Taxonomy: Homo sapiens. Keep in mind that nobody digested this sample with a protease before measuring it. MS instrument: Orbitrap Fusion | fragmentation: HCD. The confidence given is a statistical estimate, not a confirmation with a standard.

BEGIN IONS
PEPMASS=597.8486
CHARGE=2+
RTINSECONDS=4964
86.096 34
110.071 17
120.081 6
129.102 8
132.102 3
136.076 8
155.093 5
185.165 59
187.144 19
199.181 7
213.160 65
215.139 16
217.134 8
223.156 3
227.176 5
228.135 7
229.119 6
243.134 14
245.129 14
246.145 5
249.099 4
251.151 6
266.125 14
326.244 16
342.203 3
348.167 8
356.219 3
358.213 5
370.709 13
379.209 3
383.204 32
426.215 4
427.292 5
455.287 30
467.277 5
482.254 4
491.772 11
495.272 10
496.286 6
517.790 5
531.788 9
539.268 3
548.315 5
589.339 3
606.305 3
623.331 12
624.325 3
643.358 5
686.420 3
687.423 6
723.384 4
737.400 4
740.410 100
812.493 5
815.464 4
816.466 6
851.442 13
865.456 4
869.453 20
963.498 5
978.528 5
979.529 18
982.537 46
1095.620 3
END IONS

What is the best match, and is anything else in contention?
  VLLEPFIHQV (confidence 0.99)

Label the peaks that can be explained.
740.410 = y6, 213.160 = b2, 185.165 = a2, 982.537 = y8, 86.096 = L/I immonium, 383.204 = y3, 455.287 = b4, 869.453 = y7, 110.071 = H immonium, 326.244 = b3, 215.139 = internal-LE-CO, 266.125 = internal-HQ, 245.129 = internal-PF, 243.134 = internal-LE, 851.442 = y7-H2O, 370.709 = y6++, 623.331 = internal-PFIHQ, 491.772 = y8++, 495.272 = internal-PFIH, 217.134 = internal-PF-CO, 228.135 = y2-H2O, 199.181 = internal-LL-CO, 496.286 = y4, 120.081 = F immonium, 229.119 = y2-NH3, 251.151 = internal-IH, 427.292 = a4, 227.176 = internal-LL, 246.145 = y2, 643.358 = y5, 812.493 = b7, 548.315 = y9++, 358.213 = internal-PFI, 723.384 = y6-NH3, 356.219 = internal-LLE, 379.209 = internal-IHQ, 223.156 = internal-IH-CO, 1095.620 = y9, 589.339 = precursor-NH3++